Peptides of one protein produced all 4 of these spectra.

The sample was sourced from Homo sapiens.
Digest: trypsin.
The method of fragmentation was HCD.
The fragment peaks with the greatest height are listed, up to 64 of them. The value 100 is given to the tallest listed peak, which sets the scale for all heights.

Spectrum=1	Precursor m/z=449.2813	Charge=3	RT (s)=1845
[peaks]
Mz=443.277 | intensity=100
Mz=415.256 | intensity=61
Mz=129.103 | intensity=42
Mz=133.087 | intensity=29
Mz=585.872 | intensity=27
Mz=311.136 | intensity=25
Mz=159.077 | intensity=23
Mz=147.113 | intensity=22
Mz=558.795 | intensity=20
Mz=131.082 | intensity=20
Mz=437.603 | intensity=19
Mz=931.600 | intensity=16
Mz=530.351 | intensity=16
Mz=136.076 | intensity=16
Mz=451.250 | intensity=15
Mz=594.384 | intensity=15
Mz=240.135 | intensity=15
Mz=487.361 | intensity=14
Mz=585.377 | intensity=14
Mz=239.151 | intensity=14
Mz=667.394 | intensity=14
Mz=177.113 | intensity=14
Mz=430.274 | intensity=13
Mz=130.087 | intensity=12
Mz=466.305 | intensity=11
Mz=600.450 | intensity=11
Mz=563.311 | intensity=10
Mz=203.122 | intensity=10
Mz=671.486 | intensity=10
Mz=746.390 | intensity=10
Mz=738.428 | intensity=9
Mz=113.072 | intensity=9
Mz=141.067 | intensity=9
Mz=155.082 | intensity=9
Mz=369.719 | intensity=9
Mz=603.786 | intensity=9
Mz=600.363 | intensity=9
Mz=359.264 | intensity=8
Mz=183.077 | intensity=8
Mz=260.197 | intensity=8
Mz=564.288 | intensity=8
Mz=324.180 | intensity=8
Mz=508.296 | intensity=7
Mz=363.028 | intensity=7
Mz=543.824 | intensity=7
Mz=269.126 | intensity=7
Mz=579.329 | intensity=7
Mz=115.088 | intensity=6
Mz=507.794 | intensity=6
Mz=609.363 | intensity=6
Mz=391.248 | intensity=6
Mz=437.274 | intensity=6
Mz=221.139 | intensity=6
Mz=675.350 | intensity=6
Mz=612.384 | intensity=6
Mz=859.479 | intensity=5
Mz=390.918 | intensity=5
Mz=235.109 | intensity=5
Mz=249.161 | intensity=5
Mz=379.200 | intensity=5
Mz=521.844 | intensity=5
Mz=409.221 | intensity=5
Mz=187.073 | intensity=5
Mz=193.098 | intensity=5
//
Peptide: GTQKPYALKVLK, 0.99
Interpreted peaks:
- 147.113: y1
- 260.197: y2
- 359.264: y3
- 487.361: y4
- 600.450: y5
- 671.486: y6
- 931.600: y8
- 466.305: y8(2+)
- 530.351: y9(2+)
- 594.384: y10(2+)
- 430.274: y11(3+)
- 159.077: b2
- 675.350: b6
- 746.390: b7
- 859.479: b8
- 543.824: b10(2+)
- 600.363: b11(2+)
- 129.103: y1-H2O
- 130.087: y1-NH3
- 521.844: y9-NH3(2+)
- 585.872: y10-NH3(2+)
- 141.067: b2-H2O
- 269.126: b3-H2O
- 131.082: a2
- 443.277: precursor-H2O(3+)
- 235.109: internal YA
- 136.076: immonium Y

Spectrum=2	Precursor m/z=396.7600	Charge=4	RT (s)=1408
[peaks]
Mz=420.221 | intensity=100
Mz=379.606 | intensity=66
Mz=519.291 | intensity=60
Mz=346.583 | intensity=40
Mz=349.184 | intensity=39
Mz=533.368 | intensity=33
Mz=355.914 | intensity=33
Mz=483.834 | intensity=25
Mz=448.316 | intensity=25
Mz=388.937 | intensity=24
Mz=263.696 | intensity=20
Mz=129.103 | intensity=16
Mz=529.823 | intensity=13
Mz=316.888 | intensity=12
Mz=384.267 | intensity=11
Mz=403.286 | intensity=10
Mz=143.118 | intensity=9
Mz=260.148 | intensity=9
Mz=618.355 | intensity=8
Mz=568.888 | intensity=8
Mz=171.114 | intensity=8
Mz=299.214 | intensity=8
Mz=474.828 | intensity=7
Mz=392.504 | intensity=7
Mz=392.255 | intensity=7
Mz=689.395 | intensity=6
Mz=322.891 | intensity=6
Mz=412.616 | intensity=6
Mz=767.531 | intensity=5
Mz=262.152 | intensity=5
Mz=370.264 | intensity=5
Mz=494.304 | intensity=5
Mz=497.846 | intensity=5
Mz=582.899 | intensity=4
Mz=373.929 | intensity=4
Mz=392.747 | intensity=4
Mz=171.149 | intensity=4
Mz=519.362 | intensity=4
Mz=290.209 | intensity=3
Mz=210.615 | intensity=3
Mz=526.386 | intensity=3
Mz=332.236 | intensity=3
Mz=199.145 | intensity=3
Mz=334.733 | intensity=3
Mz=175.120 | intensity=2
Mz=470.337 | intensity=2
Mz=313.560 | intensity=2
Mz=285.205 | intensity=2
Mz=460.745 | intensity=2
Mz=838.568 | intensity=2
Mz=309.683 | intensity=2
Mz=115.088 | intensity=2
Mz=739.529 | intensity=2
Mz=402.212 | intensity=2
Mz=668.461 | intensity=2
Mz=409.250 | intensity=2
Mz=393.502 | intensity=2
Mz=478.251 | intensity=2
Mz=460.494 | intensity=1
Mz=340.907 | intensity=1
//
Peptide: RKLKAAVKAVVASSR, 0.99
Interpreted peaks:
- 175.120: y1
- 262.152: y2
- 349.184: y3
- 420.221: y4
- 210.615: y4(2+)
- 519.291: y5
- 260.148: y5(2+)
- 618.355: y6
- 309.683: y6(2+)
- 689.395: y7
- 409.250: y8(2+)
- 494.304: y10(2+)
- 529.823: y11(2+)
- 285.205: b2
- 526.386: b4
- 263.696: b4(2+)
- 299.214: b5(2+)
- 668.461: b6
- 334.733: b6(2+)
- 767.531: b7
- 384.267: b7(2+)
- 448.316: b8(2+)
- 483.834: b9(2+)
- 322.891: b9(3+)
- 533.368: b10(2+)
- 355.914: b10(3+)
- 582.899: b11(2+)
- 388.937: b11(3+)
- 412.616: b12(3+)
- 402.212: y4-H2O
- 290.209: b5-H2O(2+)
- 474.828: b9-H2O(2+)
- 739.529: a7
- 392.255: precursor-H2O(4+)
- 392.504: precursor-NH3(4+)
- 143.118: internal AV-CO
- 171.114: internal AV
- 171.149: internal VV-CO
- 199.145: internal VV

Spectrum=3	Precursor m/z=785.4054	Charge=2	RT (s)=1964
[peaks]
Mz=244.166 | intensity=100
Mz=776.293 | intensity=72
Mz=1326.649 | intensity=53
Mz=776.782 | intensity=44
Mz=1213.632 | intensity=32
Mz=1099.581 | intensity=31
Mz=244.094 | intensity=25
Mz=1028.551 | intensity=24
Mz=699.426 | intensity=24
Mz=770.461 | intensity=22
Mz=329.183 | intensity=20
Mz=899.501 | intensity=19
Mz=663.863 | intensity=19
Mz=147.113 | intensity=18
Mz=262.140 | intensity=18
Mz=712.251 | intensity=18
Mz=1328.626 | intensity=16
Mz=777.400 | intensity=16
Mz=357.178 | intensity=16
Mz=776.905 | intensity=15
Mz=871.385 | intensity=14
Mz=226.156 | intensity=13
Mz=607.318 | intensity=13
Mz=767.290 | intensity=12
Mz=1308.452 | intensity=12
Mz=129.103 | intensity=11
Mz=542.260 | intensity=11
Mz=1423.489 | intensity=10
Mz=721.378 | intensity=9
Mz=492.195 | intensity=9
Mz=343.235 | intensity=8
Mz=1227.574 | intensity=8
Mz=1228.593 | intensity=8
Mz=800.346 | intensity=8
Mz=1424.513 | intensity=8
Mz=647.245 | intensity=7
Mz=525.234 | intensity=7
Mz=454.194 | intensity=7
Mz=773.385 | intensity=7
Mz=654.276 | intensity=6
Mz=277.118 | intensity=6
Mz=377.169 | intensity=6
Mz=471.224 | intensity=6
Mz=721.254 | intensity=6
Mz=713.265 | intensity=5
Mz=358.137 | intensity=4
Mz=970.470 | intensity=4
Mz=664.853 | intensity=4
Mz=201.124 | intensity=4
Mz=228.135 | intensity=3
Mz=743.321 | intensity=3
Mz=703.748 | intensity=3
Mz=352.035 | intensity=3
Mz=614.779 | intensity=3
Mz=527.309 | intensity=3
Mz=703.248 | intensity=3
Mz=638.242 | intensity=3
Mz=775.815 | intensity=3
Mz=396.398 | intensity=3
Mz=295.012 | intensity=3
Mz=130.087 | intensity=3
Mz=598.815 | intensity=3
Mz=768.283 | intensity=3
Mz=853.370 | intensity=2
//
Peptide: GADINAEEAPKMVPK, 0.99
Interpreted peaks:
- 147.113: y1
- 244.166: y2
- 343.235: y3
- 699.426: y6
- 770.461: y7
- 899.501: y8
- 1028.551: y9
- 1099.581: y10
- 1213.632: y11
- 607.318: y11(2+)
- 663.863: y12(2+)
- 721.378: y13(2+)
- 244.094: b3
- 357.178: b4
- 471.224: b5
- 542.260: b6
- 800.346: b8
- 871.385: b9
- 1227.574: b12
- 1326.649: b13
- 129.103: y1-H2O
- 130.087: y1-NH3
- 226.156: y2-H2O
- 454.194: b5-NH3
- 525.234: b6-NH3
- 654.276: b7-NH3
- 853.370: b9-H2O
- 329.183: a4
- 228.135: internal IN

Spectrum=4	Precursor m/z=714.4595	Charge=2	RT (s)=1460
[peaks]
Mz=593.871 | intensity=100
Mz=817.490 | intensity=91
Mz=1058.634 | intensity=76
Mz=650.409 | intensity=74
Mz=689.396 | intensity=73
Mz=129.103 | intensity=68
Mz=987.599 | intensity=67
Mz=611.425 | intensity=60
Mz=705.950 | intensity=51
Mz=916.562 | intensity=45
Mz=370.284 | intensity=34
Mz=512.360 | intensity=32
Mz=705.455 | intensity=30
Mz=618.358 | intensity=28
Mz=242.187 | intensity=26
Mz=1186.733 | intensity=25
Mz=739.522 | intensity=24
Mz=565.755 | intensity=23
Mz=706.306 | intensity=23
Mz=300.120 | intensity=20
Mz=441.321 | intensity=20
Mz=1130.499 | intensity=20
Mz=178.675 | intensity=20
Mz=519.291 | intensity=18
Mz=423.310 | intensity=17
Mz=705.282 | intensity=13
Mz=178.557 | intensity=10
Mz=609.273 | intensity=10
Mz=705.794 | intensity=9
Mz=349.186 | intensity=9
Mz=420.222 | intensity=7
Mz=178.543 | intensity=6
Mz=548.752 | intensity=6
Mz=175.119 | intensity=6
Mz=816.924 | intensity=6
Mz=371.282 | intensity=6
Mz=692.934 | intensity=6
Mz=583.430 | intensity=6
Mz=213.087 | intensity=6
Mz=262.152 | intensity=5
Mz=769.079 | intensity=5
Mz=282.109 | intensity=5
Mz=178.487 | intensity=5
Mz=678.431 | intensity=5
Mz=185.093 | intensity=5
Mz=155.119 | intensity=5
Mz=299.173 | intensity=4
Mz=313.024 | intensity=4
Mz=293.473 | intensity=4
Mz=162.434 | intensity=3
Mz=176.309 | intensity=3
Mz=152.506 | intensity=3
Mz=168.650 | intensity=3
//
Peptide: KLKAAVKAVVASSR, 0.99
Interpreted peaks:
- 175.119: y1
- 262.152: y2
- 349.186: y3
- 420.222: y4
- 519.291: y5
- 618.358: y6
- 689.396: y7
- 817.490: y8
- 916.562: y9
- 987.599: y10
- 1058.634: y11
- 1186.733: y12
- 593.871: y12(2+)
- 650.409: y13(2+)
- 242.187: b2
- 370.284: b3
- 441.321: b4
- 512.360: b5
- 611.425: b6
- 739.522: b7
- 423.310: b4-H2O
- 583.430: a6
- 705.455: precursor-H2O(2+)
- 705.950: precursor-NH3(2+)

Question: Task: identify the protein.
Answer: Calcium/calmodulin-dependent protein kinase type IV (CAMK4, Q16566).

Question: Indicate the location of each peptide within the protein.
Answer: GTQKPYALKVLK (67-78), RKLKAAVKAVVASSR (324-338), KLKAAVKAVVASSR (325-338), GADINAEEAPKMVPK (405-419).

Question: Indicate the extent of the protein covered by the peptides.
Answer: They account for 42 of the protein's 473 residues (9%).